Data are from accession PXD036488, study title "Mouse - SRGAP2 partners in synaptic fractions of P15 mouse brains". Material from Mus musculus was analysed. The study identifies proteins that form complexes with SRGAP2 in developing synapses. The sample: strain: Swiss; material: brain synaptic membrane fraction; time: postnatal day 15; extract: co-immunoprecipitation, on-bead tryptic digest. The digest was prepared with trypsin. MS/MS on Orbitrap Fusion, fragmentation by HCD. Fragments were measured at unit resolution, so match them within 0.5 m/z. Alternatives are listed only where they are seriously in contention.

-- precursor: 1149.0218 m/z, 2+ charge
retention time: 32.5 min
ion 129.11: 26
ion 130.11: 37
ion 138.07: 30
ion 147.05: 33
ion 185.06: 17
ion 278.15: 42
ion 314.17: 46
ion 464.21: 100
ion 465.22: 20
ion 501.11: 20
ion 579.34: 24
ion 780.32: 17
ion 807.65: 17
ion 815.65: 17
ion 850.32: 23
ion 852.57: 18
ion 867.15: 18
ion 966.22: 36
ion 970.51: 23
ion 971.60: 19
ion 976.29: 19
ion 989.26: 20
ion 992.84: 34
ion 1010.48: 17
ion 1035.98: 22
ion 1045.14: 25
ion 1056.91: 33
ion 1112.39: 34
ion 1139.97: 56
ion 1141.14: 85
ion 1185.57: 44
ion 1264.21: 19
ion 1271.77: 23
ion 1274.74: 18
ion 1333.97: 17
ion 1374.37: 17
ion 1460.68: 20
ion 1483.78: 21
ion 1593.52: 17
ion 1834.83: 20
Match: IAELEEERSQGSTSNSDWMK 0.99
Modified residues: none; Chemical formula: C94H149N27O38S; Precursor mass error: +0.6 ppm; Bonds covered: 10 of 19; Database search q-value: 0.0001; Taxon: Mus musculus
Peak assignments:
129.11 y1-H2O
130.11 y1-NH3
147.05 y1
185.06 b2
278.15 y2
314.17 b3
464.21 y3
465.22 y3 M+1
579.34 y4
780.32 y6
850.32 y7-NH3
970.51 b8
992.84 y17++
1010.48 b18++
1056.91 y18++
1112.39 y10
1139.97 precursor-H2O++
1185.57 b10
1483.78 y13